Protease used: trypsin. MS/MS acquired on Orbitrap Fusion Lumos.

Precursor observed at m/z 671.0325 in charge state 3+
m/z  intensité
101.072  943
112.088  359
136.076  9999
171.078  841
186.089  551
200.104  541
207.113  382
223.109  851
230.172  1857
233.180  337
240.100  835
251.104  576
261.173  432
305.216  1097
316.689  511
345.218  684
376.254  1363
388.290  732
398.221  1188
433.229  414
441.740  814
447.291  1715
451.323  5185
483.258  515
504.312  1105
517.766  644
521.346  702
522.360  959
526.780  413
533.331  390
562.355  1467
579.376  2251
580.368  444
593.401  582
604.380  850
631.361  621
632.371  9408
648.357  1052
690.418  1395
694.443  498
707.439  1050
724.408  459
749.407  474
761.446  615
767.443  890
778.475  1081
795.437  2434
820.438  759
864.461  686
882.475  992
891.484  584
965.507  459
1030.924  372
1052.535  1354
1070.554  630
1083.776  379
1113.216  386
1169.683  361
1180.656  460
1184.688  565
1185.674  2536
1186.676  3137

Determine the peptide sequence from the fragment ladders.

Neutral precursor mass: 2010.076 Da, from m/z 671.0325 at charge 3+.

y ladder from the C-terminus, baseline water + proton = 19.018:
y1 451.323: +432.305 = K(+304.21)
y2 579.376: +128.053 = Q
y3 707.439: +128.063 = Q
y4 778.475: +71.036 = A
Subtracting the last y ion from MH+: 1232.61 = a gap, left open

b ions, from the N-terminus, starting at a proton (1.007):
b1 376.254: +375.247 = A with the terminal +304.21
b2 447.291: +71.037 = A
b3 504.312: +57.021 = G
b4 632.371: +128.059 = Q
b5 795.437: +163.066 = Y
b6 882.475: +87.038 = S
b8 1070.554: +188.079 = a gap (could be G + M, or S + T, in either order)

Given the precursor mass, the b ion at 1070.554 and the y ion at 778.475 break bonds that are 163.06 apart: Y

Putting the steps together: [+304.2071]-AAGQYS{188.079}YAQQK[+304.2071]. This is not a full sequence.

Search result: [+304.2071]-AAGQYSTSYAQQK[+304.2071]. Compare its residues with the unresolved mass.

188.079: TS, 188.080 by calculation
The whole peptide comes to 2010.067 Da, against 2010.076 measured.

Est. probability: 0.99
Peaks accounted for:
  101.072 immonium Q
  136.076 immonium Y
  186.089 int GQ
  200.104 int AQ
  223.109 int YS-CO
  251.104 int YS
  305.216 intact tag
  376.254 b1
  447.291 b2
  451.323 y1
  504.312 b3
  562.355 y2-NH3
  579.376 y2
  604.380 a4
  632.371 b4
  690.418 y3-NH3
  707.439 y3
  761.446 y4-NH3
  767.443 a5
  778.475 y4
  795.437 b5
  864.461 b6-H2O
  882.475 b6
  965.507 b7-H2O
  1052.535 b8-H2O
  1070.554 b8
Likely interfering peptide: [+304.2071]-DIDTAAK[+304.2071] (2+, m/z 671.40): y2 522.360, b2 533.331, y3 593.401, b3 648.357, y4 694.443, b4 749.407, b5 820.438, b6 891.484